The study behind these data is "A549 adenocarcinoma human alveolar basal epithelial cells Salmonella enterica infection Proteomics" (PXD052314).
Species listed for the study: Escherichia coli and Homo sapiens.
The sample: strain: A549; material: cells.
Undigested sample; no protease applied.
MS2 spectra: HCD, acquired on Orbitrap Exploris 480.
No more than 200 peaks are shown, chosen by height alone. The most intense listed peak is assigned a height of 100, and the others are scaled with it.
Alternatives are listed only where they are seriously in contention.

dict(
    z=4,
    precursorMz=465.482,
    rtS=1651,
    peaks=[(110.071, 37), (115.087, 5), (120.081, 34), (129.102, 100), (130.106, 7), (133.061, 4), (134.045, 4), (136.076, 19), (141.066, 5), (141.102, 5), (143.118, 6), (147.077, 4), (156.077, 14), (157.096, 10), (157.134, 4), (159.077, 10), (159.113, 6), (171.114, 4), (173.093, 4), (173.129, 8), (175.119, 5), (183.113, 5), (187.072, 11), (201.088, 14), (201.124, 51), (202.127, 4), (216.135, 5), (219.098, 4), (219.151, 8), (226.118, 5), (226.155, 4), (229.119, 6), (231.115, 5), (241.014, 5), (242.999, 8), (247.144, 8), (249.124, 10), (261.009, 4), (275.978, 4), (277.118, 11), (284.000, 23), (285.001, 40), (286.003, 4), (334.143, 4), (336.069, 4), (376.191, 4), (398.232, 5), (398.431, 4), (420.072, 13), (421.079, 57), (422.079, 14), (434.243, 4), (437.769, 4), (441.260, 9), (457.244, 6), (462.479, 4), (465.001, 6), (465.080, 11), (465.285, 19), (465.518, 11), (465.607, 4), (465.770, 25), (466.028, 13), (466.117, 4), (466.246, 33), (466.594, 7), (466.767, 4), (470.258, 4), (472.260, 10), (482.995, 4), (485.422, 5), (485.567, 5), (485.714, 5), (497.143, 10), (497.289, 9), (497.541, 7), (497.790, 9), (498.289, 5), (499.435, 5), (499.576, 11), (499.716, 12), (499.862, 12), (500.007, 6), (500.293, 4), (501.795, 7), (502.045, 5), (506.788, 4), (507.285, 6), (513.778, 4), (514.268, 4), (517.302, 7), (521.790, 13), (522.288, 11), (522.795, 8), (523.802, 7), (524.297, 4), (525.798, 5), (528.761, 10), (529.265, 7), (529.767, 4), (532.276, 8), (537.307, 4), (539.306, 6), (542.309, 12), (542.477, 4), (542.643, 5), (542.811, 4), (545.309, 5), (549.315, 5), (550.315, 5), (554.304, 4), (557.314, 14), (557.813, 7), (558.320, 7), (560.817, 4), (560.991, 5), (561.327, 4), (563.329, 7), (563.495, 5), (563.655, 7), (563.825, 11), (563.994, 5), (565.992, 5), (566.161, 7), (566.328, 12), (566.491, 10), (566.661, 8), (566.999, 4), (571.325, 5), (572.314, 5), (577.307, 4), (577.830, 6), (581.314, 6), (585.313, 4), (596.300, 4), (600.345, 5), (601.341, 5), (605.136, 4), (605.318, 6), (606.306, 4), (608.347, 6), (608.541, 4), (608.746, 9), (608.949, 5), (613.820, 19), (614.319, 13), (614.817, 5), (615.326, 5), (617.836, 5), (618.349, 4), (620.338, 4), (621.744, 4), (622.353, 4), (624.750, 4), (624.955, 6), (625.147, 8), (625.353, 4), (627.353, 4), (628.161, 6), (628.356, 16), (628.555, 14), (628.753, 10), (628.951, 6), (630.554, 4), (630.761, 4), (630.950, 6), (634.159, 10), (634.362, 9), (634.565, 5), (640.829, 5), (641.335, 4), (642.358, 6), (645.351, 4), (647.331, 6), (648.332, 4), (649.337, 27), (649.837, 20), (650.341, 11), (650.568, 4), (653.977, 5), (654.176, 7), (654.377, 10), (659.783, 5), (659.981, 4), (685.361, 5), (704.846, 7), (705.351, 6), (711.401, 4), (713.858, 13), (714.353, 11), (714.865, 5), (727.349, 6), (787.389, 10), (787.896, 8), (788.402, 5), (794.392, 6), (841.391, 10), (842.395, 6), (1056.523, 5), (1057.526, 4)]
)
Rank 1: VGEFEAGISKNGQTREH (99%)
Mods: none
Molecular formula: C78H123N25O28
Calculated monoisotopic mass: 1857.8969 Da
Bond coverage: 10 of 16
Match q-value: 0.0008
Precursor neutral mass: 1857.899 Da
Residues whose order the peaks leave open: V1-G2, S9-K10, G12-E16
Annotated peaks: 110.07 = imm. H | 120.08 = imm. F | 129.10 = a2 | 130.11 = a2 M+1 | 156.08 = y1 | 157.10 = b2 | 334.14 = internal GEF | 528.76 = y9^2 | 529.27 = y9^2 M+1 | 529.77 = y9^2 M+2 | 585.31 = y10^2 | 613.82 = y11^2 | 614.32 = y11^2 M+1 | 614.82 = y11^2 M+2 | 640.83 = y12-NH3^2 | 641.34 = y12-NH3^2 M+1 | 649.34 = y12^2 | 649.84 = y12^2 M+1 | 650.34 = y12^2 M+2 | 704.85 = y13-H2O^2 | 705.35 = y13-H2O^2 M+1 | 713.86 = y13^2 | 714.35 = y13^2 M+1 | 727.35 = y6 | 787.39 = y14^2 | 787.90 = y14^2 M+1 | 788.40 = y14^2 M+2 | 841.39 = y7 | 842.40 = y7 M+1 | 1056.52 = y9 | 1057.53 = y9 M+1